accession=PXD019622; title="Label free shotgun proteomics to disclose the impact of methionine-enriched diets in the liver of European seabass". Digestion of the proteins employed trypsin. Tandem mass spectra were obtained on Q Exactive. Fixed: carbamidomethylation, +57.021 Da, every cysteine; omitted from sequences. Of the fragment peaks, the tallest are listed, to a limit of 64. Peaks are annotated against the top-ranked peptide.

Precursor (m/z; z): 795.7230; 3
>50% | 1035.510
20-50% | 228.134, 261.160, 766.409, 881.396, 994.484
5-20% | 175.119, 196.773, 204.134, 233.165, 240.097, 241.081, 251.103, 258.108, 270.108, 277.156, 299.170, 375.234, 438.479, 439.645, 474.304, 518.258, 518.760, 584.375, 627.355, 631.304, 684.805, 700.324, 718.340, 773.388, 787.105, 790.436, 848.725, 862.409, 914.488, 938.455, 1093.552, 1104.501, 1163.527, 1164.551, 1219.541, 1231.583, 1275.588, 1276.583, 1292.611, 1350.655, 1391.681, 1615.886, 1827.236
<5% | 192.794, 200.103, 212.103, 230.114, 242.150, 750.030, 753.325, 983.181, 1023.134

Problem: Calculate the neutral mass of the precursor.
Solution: 2384.147 Da, where the mass equals 3 times (m/z − 1.00728).

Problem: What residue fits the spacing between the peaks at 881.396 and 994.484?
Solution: The two peaks differ by 113.088; this matches leucine or isoleucine (L/I), residue mass 113.084.

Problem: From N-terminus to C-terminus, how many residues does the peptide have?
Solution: 22 residues in total.

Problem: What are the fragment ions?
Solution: y1 +R = 175.119; y3 +SI = 375.234; y4 +V = 474.304; y6 +YE = 766.409; y8 +GD = 938.455; y9 +P = 1035.510; y9(2+) = 518.258; y10 +E = 1164.551; y11 +Q = 1292.611; y12 +V = 1391.681; b7 = 631.304; b8 +S = 718.340; b9 +Y = 881.396; b10 +I = 994.484; b11 +V = 1093.552; b13 +QE = 1350.655; y11-NH3 = 1275.588; b6-NH3(2+) = 258.108; b8-H2O = 700.324; VQ internal = 228.134; SY internal = 251.103; PGD internal = 270.108; YI internal = 277.156; y9(2+) 13C = 518.760; y11-NH3 13C = 1276.583

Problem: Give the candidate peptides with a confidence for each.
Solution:
  KDGSSGVSYIVQEPGDYEVSIR, probability 0.99